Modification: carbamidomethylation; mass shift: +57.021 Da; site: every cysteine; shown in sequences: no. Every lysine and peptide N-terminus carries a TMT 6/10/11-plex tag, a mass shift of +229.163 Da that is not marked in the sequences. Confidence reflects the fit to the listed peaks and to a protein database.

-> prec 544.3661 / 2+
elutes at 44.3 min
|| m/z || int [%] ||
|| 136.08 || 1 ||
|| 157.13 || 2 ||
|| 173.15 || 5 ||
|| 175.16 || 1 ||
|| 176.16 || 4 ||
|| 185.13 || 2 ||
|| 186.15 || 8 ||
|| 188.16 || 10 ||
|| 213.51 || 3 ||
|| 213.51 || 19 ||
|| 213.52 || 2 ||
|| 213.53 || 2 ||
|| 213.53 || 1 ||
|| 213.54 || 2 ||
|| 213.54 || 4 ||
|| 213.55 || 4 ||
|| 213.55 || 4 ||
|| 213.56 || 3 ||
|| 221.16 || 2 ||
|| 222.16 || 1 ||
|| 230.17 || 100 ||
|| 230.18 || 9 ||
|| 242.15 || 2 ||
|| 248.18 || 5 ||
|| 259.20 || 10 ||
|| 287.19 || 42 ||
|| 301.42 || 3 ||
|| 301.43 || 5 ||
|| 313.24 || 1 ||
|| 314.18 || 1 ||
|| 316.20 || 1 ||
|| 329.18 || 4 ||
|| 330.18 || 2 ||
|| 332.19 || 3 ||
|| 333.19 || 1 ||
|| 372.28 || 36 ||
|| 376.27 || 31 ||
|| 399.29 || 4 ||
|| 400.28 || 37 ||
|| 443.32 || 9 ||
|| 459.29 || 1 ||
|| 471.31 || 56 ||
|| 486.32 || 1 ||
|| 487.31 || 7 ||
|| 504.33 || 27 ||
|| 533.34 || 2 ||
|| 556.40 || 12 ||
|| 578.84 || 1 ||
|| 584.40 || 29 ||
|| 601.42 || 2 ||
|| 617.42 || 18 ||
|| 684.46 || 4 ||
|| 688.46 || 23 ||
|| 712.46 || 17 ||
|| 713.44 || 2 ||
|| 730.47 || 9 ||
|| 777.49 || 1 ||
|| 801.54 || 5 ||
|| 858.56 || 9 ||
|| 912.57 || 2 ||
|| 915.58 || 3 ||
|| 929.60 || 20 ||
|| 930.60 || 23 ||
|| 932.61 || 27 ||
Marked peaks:
- 376.27: y1 +K
- 617.42: y4 +GAL
- 688.46: y5 +A
- 801.54: y6 +L
- 287.19: b1 +G
- 400.28: b2 +L
- 471.31: b3 +A
- 712.46: b6 +GAL
- 259.20: a1
- 372.28: a2
- 443.32: a3
- 684.46: a6
- 157.13: internal LA-CO
- 185.13: internal LA
- 242.15: internal LAG
- 230.17: intact tag
Candidates:
- GLAGALK | 70%
Neutral mass: 1086.718 Da

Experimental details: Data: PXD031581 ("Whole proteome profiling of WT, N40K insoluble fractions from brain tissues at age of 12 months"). Sample source (organism): Mus musculus. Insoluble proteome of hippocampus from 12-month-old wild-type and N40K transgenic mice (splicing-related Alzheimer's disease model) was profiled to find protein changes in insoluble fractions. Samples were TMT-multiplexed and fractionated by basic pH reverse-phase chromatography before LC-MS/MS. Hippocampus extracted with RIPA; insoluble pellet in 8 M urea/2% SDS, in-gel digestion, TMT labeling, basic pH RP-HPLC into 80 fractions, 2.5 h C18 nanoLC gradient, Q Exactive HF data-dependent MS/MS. The sample: run type: fraction series; material: hippocampus; time: 12 months of age; extract: RIPA-insoluble fraction (8 M urea, 2% SDS); tmt mix: wild type and N40K transgenic; fraction: 25. The peptides result from digestion with trypsin. The peptide ions were fragmented by HCD; the mass spectrometer was Q Exactive HF.